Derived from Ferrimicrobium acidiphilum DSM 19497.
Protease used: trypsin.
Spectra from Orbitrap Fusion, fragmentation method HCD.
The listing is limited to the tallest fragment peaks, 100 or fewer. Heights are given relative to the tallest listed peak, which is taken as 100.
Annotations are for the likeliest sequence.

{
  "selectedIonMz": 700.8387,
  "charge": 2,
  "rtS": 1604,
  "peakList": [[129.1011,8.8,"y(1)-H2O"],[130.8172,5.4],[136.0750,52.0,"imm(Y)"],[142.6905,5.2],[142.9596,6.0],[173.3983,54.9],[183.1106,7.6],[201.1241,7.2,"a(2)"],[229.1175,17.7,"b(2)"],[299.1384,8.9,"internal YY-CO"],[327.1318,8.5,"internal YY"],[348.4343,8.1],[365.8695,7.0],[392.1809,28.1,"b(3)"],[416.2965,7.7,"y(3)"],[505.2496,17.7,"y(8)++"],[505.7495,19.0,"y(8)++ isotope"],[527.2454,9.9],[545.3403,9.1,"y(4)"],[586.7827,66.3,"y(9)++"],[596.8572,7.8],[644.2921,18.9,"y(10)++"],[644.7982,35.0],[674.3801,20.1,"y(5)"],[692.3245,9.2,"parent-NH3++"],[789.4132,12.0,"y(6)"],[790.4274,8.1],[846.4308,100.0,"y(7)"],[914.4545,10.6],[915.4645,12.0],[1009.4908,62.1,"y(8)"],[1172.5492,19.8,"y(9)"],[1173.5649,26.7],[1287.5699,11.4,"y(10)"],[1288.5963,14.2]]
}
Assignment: LDYYGDEELRK (99%)
Mods: none | Theoretical neutral mass: 1399.6620 Da | Bond coverage: 8 of 10 | Protein: Holliday junction branch migration complex subunit RuvB (ruvB, A0A0D8FXB2) | Taxon: Ferrimicrobium acidiphilum | Observed mass: 1399.663 Da